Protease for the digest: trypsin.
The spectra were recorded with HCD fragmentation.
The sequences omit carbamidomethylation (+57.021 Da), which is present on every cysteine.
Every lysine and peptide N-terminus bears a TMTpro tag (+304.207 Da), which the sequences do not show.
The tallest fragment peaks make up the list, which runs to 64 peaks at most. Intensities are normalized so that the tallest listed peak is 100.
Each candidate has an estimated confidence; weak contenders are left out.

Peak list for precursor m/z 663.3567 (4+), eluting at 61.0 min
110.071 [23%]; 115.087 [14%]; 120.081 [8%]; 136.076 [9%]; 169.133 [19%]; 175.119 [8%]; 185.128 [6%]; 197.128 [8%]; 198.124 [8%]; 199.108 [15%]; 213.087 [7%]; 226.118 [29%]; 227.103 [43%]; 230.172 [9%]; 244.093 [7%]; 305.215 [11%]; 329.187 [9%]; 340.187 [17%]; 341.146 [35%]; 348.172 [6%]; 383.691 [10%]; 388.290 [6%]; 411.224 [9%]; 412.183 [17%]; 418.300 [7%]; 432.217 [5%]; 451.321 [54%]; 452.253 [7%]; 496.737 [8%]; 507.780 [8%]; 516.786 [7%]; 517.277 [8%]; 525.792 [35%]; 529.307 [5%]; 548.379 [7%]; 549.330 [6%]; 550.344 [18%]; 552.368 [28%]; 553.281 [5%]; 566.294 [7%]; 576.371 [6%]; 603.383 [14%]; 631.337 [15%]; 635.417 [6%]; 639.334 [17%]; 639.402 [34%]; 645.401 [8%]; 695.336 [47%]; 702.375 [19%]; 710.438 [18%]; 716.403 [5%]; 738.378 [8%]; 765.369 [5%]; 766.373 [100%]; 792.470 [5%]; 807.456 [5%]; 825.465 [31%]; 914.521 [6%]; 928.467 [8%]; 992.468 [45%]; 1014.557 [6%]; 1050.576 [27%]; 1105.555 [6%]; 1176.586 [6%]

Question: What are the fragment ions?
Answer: 451.321 (y1); 552.368 (y2); 639.402 (y3); 710.438 (y4); 825.465 (y5); 1050.576 (y7); 525.792 (y7++); 452.253 (b1); 566.294 (b3); 695.336 (b4); 766.373 (b5); 992.468 (b7); 1105.555 (b8); 1176.586 (b9); 807.456 (y5-H2O); 516.786 (y7-H2O++); 517.277 (y7-NH3++); 631.337 (b4-CH4SO); 702.375 (b5-CH4SO); 928.467 (b7-CH4SO); 738.378 (a5); 169.133 (internal-PV-CO); 185.128 (internal-LA); 197.128 (internal-PV); 198.124 (internal-PQ-CO); 199.108 (internal-PE-CO); 213.087 (internal-DP); 226.118 (internal-PQ); 227.103 (internal-PE); 244.093 (internal-QD); 340.187 (internal-PEL); 341.146 (internal-PQD); 411.224 (internal-APEL); 412.183 (internal-PQDA); 639.334 (internal-PELALD); 305.215 (whole tag)

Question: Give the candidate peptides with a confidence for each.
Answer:
1. M(+15.99)GGEAPELALDPVPQDASTK, firm, 99%